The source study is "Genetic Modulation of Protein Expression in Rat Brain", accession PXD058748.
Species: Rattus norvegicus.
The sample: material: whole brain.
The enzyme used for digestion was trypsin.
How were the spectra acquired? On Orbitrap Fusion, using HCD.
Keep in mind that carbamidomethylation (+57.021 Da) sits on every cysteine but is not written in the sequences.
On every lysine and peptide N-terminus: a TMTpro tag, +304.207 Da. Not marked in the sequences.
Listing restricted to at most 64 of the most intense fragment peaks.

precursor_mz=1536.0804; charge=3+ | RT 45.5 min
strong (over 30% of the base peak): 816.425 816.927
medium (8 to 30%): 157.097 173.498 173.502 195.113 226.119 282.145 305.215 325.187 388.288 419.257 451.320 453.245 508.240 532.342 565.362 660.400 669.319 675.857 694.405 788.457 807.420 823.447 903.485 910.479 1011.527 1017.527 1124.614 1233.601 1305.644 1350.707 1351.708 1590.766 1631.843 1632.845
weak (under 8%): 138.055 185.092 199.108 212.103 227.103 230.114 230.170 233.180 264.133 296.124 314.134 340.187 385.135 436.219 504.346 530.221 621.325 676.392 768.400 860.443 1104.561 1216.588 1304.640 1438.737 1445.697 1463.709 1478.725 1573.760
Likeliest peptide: NIQQDNSEAGTQPQVQTDGQQTSQSPPSPELTSEENK
How sure: 99%
Modified residues: only the fixed ones
Formula: C177[13C]14H307N51[15N]4O76
Monoisotopic mass: 4605.2200 Da
Cleavages seen: 19 of 36
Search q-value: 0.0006
Protein: Heat shock protein 105 kDa (Hsph1, Q66HA8)
Position in protein: 531-567
Species: Rattus norvegicus
Measured neutral mass: 4605.219 Da
Residues whose order the peaks leave open: G10-Q12, P13-S25, P26-S28, P29-E30
Assignments: 157.097 is int SP-CO | 185.092 is int SP | 195.113 is int PP | 199.108 is int PE-CO | 212.103 is int TQ-H2O | 226.119 is int QP | 227.103 is int PE | 230.114 is int TQ | 264.133 is int SPP-H2O | 282.145 is int SPP | 296.124 is int SPE-H2O | 305.215 is cleaved tag | 314.134 is int SPE | 325.187 is int PQV | 340.187 is int PEL | 419.257 is b(1) | 451.320 is y(1) | 453.245 is int QPQV | 504.346 is a(2) | 508.240 is int PPSPE | 532.342 is b(2) | 565.362 is y(2) | 621.325 is int PPSPEL | 660.400 is b(3) | 669.319 is int PQVQTD | 675.857 is y(9)^2 | 676.392 is y(3)-H2O | 694.405 is y(3) | 788.457 is b(4) | 807.420 is y(12)-H2O^2 | 816.425 is y(12)^2 | 816.927 is y(12)^2 M+1 | 823.447 is y(4) | 903.485 is b(5) | 910.479 is y(5) | 1011.527 is y(6) | 1017.527 is b(6) | 1104.561 is b(7) | 1124.614 is y(7) | 1233.601 is b(8) | 1304.640 is b(9) | 1305.644 is b(9) M+1 | 1350.707 is y(9) | 1351.708 is y(9) M+1 | 1590.766 is b(12) | 1631.843 is y(12) | 1632.845 is y(12) M+1